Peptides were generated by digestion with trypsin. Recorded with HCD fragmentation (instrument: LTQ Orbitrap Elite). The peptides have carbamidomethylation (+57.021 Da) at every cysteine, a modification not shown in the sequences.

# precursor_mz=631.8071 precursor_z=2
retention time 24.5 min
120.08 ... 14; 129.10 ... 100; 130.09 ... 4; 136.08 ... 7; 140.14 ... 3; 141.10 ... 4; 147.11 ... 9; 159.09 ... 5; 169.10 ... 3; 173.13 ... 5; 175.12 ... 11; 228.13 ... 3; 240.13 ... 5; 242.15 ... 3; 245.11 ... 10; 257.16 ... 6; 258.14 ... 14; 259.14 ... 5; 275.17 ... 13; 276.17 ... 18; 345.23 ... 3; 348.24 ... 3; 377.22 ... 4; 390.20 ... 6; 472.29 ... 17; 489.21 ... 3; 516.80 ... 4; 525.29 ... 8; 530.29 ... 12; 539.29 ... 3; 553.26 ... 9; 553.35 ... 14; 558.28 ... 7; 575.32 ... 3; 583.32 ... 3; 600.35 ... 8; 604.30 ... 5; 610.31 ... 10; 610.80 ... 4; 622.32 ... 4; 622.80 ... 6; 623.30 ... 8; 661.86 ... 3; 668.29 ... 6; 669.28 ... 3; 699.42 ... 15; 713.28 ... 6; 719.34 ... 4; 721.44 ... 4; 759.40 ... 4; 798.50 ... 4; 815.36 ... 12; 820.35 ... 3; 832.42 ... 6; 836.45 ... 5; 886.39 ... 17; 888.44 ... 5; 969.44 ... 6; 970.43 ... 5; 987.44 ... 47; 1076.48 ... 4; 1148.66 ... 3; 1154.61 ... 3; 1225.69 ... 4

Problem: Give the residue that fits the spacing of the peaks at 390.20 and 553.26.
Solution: The match is tyrosine (Y): gap 163.06, residue mass 163.06.

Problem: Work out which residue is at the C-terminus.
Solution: Lysine, i.e. K.

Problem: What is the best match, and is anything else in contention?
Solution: FKTAFDYDQK, almost certain, 99%

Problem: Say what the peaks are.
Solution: 120.08 = imm. F; 129.10 = y1-H2O; 130.09 = y1-NH3; 136.08 = imm. Y; 147.11 = y1; 257.16 = y2-H2O; 258.14 = y2-NH3; 259.14 = b2-NH3; 275.17 = y2; 276.17 = b2; 377.22 = b3; 390.20 = y3; 553.26 = y4; 558.28 = y9++; 622.80 = precursor-H2O++; 623.30 = precursor-NH3++; 668.29 = y5; 815.36 = y6; 886.39 = y7; 969.44 = y8-H2O; 970.43 = b8-H2O; 987.44 = y8

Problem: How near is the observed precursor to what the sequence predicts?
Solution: Theoretical m/z = 631.8062, thus error = +1.4 ppm.

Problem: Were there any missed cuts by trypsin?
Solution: Total missed: 1 (after K2).